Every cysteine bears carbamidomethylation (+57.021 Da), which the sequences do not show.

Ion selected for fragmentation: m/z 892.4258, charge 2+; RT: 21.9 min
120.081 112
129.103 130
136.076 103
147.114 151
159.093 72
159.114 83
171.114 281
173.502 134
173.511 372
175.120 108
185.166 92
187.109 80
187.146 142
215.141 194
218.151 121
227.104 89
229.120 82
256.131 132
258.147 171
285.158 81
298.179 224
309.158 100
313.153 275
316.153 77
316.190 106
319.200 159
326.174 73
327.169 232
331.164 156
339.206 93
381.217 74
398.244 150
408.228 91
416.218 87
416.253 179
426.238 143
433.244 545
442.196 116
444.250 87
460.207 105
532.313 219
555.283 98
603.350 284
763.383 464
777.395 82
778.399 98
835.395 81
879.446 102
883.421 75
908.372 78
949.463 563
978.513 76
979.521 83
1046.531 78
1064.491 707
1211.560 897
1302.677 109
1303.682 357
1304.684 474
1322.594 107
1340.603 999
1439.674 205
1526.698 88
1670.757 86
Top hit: IGSSVEFDWCAVNTAK
Reliability: 0.99
Mods: only the fixed ones; Calculated mass: 1782.8247 Da; Mass error: +6.9 ppm; Matched intensity: 65%; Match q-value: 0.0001; From protein: Carbamoyl phosphate synthase arginine-specific large chain (CPA2, P03965); Position in protein: 591-606; Species: Saccharomyces cerevisiae; Neutral mass: 1782.837 Da; Order not fixed by the main ion series: none
Identified fragments: 1340.603 [y11], 1211.560 [y10], 1064.491 [y9], 949.463 [y8], 433.244 [y4], 763.383 [y7], 603.350 [y6], 171.114 [b2], 327.169 [b4-18], 532.313 [y5], 1439.674 [y12], 416.253 [a5], 258.147 [b3], 319.200 [y3], 331.164 [internal-GSSV], 147.114 [y1], 426.238 [b5-18], 129.103 [y1-18], 218.151 [y2], 120.081 [imm(F)], 1322.594 [y11-18], 555.283 [b6-18], 1526.698 [y13], 416.218 [y4-17], 444.250 [b5], 1670.757 [y15], 159.114 [internal-SV-28], 229.120 [internal-VE], 835.395 [b8], 285.158 [internal-AVN], 187.109 [internal-SV], 316.153 [internal-SVE], 883.421 [prec-18(2+)], 159.093 [imm(W)]

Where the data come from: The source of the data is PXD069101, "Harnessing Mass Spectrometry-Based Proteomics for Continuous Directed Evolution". The sample was taken from Saccharomyces cerevisiae. Protease used: trypsin. MS2 fragmentation method: HCD.